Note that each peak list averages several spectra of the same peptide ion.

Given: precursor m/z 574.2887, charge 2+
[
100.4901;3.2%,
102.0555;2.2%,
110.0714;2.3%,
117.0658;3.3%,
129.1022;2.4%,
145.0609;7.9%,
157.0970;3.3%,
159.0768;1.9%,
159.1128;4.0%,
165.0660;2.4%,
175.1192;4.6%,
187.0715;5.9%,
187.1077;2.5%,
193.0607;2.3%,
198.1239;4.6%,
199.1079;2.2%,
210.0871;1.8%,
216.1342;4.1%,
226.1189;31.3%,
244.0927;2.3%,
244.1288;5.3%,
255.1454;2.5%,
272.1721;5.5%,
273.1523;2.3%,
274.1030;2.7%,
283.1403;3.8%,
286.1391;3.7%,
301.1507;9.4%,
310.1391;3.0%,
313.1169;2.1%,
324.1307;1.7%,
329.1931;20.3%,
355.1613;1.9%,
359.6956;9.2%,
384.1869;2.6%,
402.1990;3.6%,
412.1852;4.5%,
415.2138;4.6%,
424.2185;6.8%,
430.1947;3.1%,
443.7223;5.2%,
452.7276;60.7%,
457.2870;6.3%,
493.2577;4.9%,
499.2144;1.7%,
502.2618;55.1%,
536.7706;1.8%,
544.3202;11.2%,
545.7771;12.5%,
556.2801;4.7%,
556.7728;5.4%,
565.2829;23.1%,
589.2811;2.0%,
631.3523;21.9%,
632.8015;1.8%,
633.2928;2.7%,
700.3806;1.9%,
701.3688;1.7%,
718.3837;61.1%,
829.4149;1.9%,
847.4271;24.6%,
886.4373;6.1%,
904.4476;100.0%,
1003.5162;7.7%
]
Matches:
1) GSVGESSSKGPR | 0.99
PTMs: none
Chemical formula: C45H78N16O19
Calculated mass: 1146.5629 Da
Cleavages seen: 11 of 11
Annotated peaks:
102.0555 → imm E
117.0658 → a2
129.1022 → internal VG-28
145.0609 → b2
157.0970 → internal VG
159.0768 → internal GE-28
159.1128 → internal SV-28
175.1192 → y1
187.0715 → internal GE
187.1077 → internal SV
216.1342 → a3
226.1189 → b3-18
244.1288 → b3
255.1454 → y2-17
272.1721 → y2
273.1523 → a4
274.1030 → internal GES
283.1403 → b4-18
286.1391 → internal VGE
301.1507 → b4
329.1931 → y3
359.6956 → y7^2
402.1990 → a5
412.1852 → b5-18
415.2138 → y8-18^2
424.2185 → y8^2
430.1947 → b5
443.7223 → y9-18^2
452.7276 → y9^2
457.2870 → y4
493.2577 → y10-18^2
499.2144 → b6-18
502.2618 → y10^2
536.7706 → y11-18^2
544.3202 → y5
545.7771 → y11^2
565.2829 → parent-18^2
631.3523 → y6
700.3806 → y7-18
718.3837 → y7
829.4149 → y8-18
847.4271 → y8
886.4373 → y9-18
904.4476 → y9
1003.5162 → y10

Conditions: In terms of species, the sample is from Escherichia coli. Fragmentation: HCD.